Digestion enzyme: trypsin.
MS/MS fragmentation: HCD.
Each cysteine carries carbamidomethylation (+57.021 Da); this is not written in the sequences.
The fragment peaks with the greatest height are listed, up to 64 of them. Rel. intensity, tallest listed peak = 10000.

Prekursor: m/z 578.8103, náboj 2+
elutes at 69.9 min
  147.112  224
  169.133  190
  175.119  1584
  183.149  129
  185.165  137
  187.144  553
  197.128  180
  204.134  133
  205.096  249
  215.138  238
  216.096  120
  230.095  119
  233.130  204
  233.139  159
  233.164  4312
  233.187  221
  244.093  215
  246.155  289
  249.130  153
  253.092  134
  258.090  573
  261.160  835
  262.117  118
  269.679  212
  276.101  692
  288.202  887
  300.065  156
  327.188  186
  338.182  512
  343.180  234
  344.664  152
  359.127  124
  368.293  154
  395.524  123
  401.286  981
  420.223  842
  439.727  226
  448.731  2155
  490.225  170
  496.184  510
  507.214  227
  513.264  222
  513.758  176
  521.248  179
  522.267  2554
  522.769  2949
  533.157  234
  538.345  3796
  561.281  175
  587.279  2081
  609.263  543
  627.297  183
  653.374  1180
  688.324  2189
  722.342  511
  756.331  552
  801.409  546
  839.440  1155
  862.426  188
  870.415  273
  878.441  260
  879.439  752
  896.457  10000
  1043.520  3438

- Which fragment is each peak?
  175.119 -> y1; 288.202 -> y2; 401.286 -> y3; 538.345 -> y4; 653.374 -> y5; 327.188 -> y5++; 839.440 -> y7; 420.223 -> y7++; 896.457 -> y8; 448.731 -> y8++; 1043.520 -> y9; 522.267 -> y9++; 261.160 -> b2; 756.331 -> b7; 878.441 -> y8-H2O; 879.439 -> y8-NH3; 439.727 -> y8-H2O++; 513.264 -> y9-H2O++; 513.758 -> y9-NH3++; 233.164 -> a2; 205.096 -> int FG; 244.093 -> int GGE; 253.092 -> int DH; 262.117 -> int FGG; 522.769 -> y9++ isotope

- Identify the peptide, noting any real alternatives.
  IFGGEDHIIR
Confidence: 0.99

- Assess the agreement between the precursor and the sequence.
  The calculated m/z equals 578.8091; accordingly, the error equals +2.1 ppm.

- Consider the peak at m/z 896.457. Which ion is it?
  The ion y8 accounts for m/z 896.457: the last 8 residues (GGEDHIIR), charge 1+.

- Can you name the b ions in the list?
  b2 and b7.

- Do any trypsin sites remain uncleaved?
  Count: 0.